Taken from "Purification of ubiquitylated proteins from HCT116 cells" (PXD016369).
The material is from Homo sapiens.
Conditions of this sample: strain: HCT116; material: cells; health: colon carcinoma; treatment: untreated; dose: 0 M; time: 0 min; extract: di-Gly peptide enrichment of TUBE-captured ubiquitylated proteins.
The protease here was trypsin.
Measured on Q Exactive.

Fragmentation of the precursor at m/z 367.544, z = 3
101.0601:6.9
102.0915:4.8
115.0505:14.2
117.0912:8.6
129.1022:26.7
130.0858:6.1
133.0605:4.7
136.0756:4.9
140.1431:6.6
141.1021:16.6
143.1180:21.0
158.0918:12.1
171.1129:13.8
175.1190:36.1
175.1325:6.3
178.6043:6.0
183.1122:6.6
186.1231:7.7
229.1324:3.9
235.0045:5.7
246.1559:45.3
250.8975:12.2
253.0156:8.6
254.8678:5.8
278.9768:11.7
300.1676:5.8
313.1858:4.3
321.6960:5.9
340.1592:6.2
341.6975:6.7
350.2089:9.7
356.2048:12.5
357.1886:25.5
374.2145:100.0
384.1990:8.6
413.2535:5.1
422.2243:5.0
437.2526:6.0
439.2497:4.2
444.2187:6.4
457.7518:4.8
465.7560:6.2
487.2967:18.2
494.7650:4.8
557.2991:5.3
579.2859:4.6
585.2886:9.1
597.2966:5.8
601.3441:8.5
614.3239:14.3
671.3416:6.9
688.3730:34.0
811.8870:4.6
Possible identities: {"LGK(+114.04)SNIQAR": "firm"}
Modifications: a diglycine remnant of ubiquitin on K3 | Theoretical neutral mass: 1099.6098 Da
Ion assignments: a2+ at 143.1180, y1-NH3+ at 158.0918, b2+ at 171.1129, y1+ at 175.1190, y2-NH3+ at 229.1324, y2+ at 246.1559, int GK(+114.04) at 300.1676, int IQA at 313.1858, y3-H2O+ at 356.2048, y3-NH3+ at 357.1886, y3+ at 374.2145, b3+ at 413.2535, int K(+114.04)SN at 444.2187, y7++ at 465.7560, y4+ at 487.2967, b5-NH3+ at 597.2966, y5+ at 601.3441, b5+ at 614.3239, y6-NH3+ at 671.3416, y6+ at 688.3730